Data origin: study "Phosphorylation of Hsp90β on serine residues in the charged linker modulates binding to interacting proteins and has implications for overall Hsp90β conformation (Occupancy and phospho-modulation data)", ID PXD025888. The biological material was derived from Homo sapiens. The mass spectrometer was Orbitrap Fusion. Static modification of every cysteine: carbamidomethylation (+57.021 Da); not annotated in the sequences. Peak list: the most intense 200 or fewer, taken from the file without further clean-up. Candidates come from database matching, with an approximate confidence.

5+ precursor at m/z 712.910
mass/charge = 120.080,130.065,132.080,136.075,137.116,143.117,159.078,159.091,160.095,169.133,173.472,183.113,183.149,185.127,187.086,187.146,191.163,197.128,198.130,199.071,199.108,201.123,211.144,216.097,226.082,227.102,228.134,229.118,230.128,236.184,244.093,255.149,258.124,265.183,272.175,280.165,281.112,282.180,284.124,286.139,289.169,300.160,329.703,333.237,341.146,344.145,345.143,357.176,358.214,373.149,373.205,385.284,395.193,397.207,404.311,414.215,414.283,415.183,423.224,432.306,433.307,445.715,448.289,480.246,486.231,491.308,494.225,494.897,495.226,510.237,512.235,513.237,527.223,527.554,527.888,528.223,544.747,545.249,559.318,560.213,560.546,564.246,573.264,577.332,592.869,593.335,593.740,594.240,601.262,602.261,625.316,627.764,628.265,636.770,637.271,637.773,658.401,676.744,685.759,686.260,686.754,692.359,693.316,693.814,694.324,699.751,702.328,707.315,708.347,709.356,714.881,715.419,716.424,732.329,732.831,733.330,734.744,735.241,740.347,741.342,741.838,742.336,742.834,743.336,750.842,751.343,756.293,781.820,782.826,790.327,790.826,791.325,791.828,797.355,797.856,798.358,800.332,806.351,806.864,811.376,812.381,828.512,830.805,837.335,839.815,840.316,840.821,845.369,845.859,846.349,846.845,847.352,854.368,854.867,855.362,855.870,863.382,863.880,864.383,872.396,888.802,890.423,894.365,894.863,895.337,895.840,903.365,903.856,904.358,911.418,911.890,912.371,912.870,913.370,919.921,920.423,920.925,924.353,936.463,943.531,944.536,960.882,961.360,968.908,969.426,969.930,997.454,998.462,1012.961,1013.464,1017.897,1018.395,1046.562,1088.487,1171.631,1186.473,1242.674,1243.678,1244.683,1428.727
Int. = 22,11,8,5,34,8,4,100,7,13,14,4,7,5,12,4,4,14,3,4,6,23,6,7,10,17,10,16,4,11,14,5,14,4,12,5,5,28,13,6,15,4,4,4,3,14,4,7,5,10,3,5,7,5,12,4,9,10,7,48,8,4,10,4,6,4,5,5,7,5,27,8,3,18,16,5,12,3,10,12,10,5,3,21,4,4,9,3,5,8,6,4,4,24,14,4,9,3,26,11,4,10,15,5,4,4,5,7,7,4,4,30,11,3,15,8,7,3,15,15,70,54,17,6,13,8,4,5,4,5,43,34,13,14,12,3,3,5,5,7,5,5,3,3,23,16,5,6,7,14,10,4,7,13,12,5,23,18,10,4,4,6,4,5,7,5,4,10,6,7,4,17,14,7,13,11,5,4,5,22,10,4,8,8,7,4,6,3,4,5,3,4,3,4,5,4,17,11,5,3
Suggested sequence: K[Label:13C(6)15N(2)]VPVPEGLDLDAWINEPLS[Phospho]DS[Phospho]ES[Phospho]EDER[Label:13C(6)15N(4)]PR[Label:13C(6)15N(4)], 0.99
Mods: a heavy SILAC label on K1, phosphorylation on S19, phosphorylation on S21, phosphorylation on S23, a heavy SILAC label on R27 and a heavy SILAC label on R29
Elemental formula: C124[13C]18H225N28[15N]10O61P3
Calculated mass: 3559.5193 Da
Share of listed intensity explained: 35%
Taxon: Homo sapiens
Order not fixed by the main ion series: K1-V2, L10-D11, I14-E16, P17-S21, E22-E24
Matched peaks:
Imm-W	159.091
b4+	432.306
b7+	715.419
y2+	282.180
int(PEGLD)	512.235
y13-H3PO4++	839.815
b9+	943.531
y4+	577.332
b12+	1242.674
y13-H3PO4++ iso1	840.316
prec-H3PO4^5	693.316
y4++	289.169
int(DLD)	344.145
int(PEG)	284.124
a4+	404.311
b7+ iso1	716.424
b2+	236.184
b12+ iso1	1243.678
y8+++	373.149
int(EGLD)	415.183
y3+	448.289
y5+	692.359
b9+ iso1	944.536
y4-H2O+	559.318
b6+	658.401
y9-H3PO4++	593.740
b4+ iso1	433.307
y15-H3PO4++	961.360
int(PEGLD) iso1	513.237
y11-H3PO4++	734.744
int(INE)	357.176
Imm-W iso1	160.095
int(PVPE)	423.224
y7-H3PO4+	890.423
int(PEGLDL)	625.316
int(GLD)	286.139
int(LDAW)	486.231
int(PEGL)	397.207
y8-H3PO4++	510.237
y4-H2O++	280.165
y13-H3PO4++ iso2	840.821
b8+	828.512
b11+	1171.631
b7++	358.214
b12+ iso2	1244.683
y1+	185.127
y7-H3PO4++	445.715
b5++	265.183
int(PVPEG)	480.246
b3+	333.237
b6++	329.703
y13++	888.802
y16-H3PO4++ iso1	1018.395
int(PVPEGL)	593.335
b13++	714.881
y13+++	592.869
int(DLD) iso1	345.143
int(WIN)	414.215
int(EGL)	300.160
y9-H3PO4+	1186.473
y11-H3PO4++ iso1	735.241
int(NEP)	341.146
y9-H3PO4++ iso1	594.240
y16-H3PO4++	1017.897